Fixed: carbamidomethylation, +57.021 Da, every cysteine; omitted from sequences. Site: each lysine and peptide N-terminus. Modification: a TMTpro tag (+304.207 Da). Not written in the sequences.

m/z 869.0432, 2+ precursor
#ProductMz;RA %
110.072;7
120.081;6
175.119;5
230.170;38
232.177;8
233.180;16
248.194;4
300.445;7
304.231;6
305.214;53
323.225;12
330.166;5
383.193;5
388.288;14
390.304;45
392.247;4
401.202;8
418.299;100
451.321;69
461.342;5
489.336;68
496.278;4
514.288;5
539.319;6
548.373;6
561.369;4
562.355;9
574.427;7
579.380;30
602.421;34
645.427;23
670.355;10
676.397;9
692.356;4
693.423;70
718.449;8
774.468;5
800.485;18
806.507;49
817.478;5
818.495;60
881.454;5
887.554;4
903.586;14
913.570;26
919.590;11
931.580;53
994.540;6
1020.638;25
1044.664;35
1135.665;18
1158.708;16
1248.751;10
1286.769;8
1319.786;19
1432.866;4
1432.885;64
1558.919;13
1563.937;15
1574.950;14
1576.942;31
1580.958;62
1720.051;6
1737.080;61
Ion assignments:
451.321	y1+ +K
579.380	y2+ +Q
693.423	y3+ +N
806.507	y4+ +I
919.590	y5+ +I
1020.638	y6+ +T
1135.665	y7+ +D
1248.751	y8+ +I
1319.786	y9+ +A
418.299	b1+ +I
489.336	b2+ +A
602.421	b3+ +I
818.495	b5+ +DT
931.580	b6+ +I
1044.664	b7+ +I
1158.708	b8+ +N
1286.769	b9+ +Q
561.369	y2-H2O+
562.355	y2-NH3+
676.397	y3-NH3+
800.485	b5-H2O+
913.570	b6-H2O+
390.304	a1+
461.342	a2+
574.427	a3+
903.586	a6+
1737.080	precursor+
330.166	internal-IDT
401.202	internal-AIDT
305.214	tag ion
Best hit: IAIDTIINQK 0.99
Modifications: only the fixed ones
Precursor mass error: +1.5 ppm
Matched intensity: 68%
Cleavages seen: 9 of 9
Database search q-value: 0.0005
Protein: ATP synthase F(1) complex subunit alpha, mitochondrial (ATP5F1A, P25705)
Protein positions: 221-230
Taxon: Homo sapiens
Neutral mass: 1736.072 Da
Cleavage: one end was not made by the enzyme
Residues whose order the peaks leave open: none

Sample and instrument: Sampled organism(s): Homo sapiens. Protein cleavage by trypsin. Instrument = Q Exactive HF-X. Fragment m/z values are singly charged equivalents where a charge could be assigned, and as recorded otherwise.